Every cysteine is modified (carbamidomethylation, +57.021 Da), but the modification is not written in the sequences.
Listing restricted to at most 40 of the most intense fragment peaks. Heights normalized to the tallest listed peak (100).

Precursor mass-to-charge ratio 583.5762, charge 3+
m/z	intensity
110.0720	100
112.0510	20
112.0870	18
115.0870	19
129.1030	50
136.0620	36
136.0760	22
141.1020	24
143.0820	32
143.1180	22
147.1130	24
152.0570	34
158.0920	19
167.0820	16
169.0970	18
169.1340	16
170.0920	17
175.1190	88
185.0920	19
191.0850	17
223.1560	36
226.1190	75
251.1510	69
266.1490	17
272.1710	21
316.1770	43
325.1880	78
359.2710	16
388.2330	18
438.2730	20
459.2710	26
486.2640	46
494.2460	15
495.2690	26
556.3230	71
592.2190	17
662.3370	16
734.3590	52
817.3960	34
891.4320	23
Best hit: S[Phospho]RAQS[Phospho]PAPSWTGTSR
Conf.: tentative, 60%
Could also be: other (tentative, 40%)
Precursor neutral mass: 1747.707 Da
Assignments:
110.0720	100	unknown
112.0510	20	unknown
112.0870	18	imm R-NH3
115.0870	19	unknown
129.1030	50	unknown
136.0620	36	unknown
136.0760	22	unknown
141.1020	24	unknown
143.0820	32	unknown
143.1180	22	unknown
147.1130	24	unknown
152.0570	34	unknown
158.0920	19	y1-NH3+
167.0820	16	unknown
169.0970	18	unknown
169.1340	16	unknown
170.0920	17	unknown
175.1190	88	y1+
185.0920	19	unknown
191.0850	17	unknown
223.1560	36	unknown
226.1190	75	unknown
251.1510	69	unknown
266.1490	17	unknown
272.1710	21	unknown
316.1770	43	unknown
325.1880	78	unknown
359.2710	16	unknown
388.2330	18	unknown
438.2730	20	unknown
459.2710	26	unknown
486.2640	46	unknown
494.2460	15	unknown
495.2690	26	unknown
556.3230	71	unknown
592.2190	17	b5-H3PO4+
662.3370	16	unknown
734.3590	52	unknown
817.3960	34	unknown
891.4320	23	y8+

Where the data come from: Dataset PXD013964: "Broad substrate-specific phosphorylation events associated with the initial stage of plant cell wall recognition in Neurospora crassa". Sample from Neurospora crassa. Recorded for this sample: strain: FGSC 2489; genotype: wild type; medium: Vogel's salts, pre-grown on 2% sucrose; treatment: D-xylose; dose: 2 mM; time: 2 minute; extract: IMAC phosphopeptide enrichment. Digestion enzyme: trypsin. Data were collected on Q Exactive.